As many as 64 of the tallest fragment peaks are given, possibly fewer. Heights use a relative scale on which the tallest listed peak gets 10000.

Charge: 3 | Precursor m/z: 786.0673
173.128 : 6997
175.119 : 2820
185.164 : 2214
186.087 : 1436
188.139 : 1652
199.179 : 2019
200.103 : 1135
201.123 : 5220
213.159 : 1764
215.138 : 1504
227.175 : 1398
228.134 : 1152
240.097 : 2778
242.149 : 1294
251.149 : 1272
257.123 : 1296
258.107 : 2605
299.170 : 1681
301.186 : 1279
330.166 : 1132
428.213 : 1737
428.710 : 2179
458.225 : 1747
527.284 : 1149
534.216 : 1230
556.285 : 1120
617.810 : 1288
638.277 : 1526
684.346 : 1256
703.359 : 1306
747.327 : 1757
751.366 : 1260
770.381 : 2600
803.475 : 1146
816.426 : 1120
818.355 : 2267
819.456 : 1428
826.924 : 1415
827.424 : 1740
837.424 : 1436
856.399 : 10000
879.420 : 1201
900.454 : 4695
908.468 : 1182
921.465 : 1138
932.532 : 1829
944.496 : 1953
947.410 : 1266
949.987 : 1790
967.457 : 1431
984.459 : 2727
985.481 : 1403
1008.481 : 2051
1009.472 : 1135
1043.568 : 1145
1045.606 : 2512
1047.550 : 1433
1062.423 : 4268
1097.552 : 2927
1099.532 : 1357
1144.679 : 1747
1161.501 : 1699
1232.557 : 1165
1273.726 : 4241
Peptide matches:
1. SLEQVFLSFAHLQPPTAEEGR (99%)
Chemical formula: C106H162N28O33; Precursor mass error: -2.5 ppm; Bond coverage: 11 of 20; From protein: Phospholipid-transporting ATPase ABCA3 (ABCA3, Q99758); Protein positions: 1684-1704; Organism: Homo sapiens; Order taken from the database: S1-L2, S8-A10, P14-G20
Labelled peaks:
ion	m/z
a2	173.128
y1	175.119
b2	201.123
b3	330.166
y8^2	428.710
b4	458.225
y11^2	617.810
y14^2	770.381
y15^2	826.924
y15^2 isotope	827.424
y16^2	900.454
y17^2	949.987
y9-17	967.457
y9	984.459
y10	1097.552

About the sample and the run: Species of origin: Homo sapiens. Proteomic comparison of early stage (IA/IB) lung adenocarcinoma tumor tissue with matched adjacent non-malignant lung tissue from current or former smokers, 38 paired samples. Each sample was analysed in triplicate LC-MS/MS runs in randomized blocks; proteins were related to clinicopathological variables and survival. Sample details: material: lung tissue; clinical group: lung adenocarcinoma tumor; method: nanoLC-MS/MS, Q Exactive Plus, data-dependent, label-free. Which fragmentation method? HCD.